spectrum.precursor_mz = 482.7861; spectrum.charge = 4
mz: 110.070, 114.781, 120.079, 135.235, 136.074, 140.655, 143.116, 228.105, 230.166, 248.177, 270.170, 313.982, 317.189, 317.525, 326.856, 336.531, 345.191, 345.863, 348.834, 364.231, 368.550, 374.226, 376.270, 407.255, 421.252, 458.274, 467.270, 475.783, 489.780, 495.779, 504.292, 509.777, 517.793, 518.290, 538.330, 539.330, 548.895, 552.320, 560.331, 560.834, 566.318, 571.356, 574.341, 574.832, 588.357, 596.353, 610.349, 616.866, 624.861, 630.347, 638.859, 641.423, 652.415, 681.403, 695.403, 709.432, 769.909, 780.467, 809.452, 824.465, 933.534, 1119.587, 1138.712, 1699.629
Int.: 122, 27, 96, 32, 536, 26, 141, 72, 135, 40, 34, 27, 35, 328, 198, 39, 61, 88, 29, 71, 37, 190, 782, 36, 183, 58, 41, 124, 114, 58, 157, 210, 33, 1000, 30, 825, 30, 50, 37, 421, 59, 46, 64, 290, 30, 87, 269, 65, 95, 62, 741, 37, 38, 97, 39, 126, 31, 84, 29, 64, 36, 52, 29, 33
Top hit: [+229.1629]-DLLRNHGIAGLYK[+229.1629] [confident]
Modifications: a TMT 6/10/11-plex tag on the N-terminus and a TMT 6/10/11-plex tag on K13
Chemical formula: C82[13C]8H148N22[15N]2O22
Monoisotopic mass: 1927.1409 Da
Error: -13.3 ppm
Backbone bonds with an ion: 12 of 12
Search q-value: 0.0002
Protein match: Mitochondrial glutamate carrier 1 (Slc25a22, Q9D6M3)
Residues: 176-188
Species: Mus musculus
Residues whose order the peaks leave open: none
Assigned peaks: [(110.07, "H immonium"), (136.07, "Y immonium"), (230.17, "whole tag"), (270.17, "y2++"), (326.86, "b6+++"), (345.19, "b1"), (345.86, "b7+++"), (364.23, "b4++"), (376.27, "y1"), (421.25, "b5++"), (458.27, "b2"), (489.78, "b6++"), (509.78, "b7-NH3++"), (518.29, "b7++"), (539.33, "y2"), (566.32, "b8-NH3++"), (571.36, "b3"), (574.83, "b8++"), (610.35, "b9++"), (630.35, "b10-NH3++"), (638.86, "b10++"), (652.42, "y3"), (695.40, "b11++"), (709.43, "y4"), (780.47, "y5"), (824.47, "b5-NH3")]

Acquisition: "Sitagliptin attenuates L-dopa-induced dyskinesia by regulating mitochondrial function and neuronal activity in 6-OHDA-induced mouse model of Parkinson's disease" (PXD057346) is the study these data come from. Sample: Mus musculus. Recorded for this sample: run type: fraction series; material: striatum; mixed conditions: vehicle + L-dopa and sitagliptin + L-dopa; fraction: fraction 07. The digesting enzyme was trypsin. Mass spectrometer Orbitrap Exploris 240, fragmentation HCD.